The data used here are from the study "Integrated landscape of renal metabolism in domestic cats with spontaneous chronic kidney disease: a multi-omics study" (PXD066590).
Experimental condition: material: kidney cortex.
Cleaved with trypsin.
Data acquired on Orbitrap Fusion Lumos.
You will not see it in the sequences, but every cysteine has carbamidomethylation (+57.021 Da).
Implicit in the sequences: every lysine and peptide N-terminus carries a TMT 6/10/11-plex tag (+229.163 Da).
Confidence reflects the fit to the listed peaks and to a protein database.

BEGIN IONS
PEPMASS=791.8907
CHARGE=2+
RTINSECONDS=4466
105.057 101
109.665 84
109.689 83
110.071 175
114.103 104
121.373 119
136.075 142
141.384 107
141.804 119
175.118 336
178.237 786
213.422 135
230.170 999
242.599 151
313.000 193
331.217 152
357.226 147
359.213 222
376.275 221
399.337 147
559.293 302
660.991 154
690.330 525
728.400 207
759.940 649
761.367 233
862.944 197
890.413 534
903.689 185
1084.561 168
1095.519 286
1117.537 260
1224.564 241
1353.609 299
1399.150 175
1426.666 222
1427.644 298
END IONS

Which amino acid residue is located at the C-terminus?
Arginine, written R.

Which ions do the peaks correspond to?
175.12 y1 +R | 1095.52 y9 | 1224.56 y10 +E | 359.21 b1 +E | 559.29 b3 +EA | 690.33 b4 +M | 761.37 b5 +A | 890.41 b6 +E | 1117.54 b8 +IN | 331.22 a1 | 136.08 imm. Y | 230.17 whole tag

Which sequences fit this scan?
1. EEAMAEINQYR (prob. 0.99)

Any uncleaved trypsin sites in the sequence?
It has none.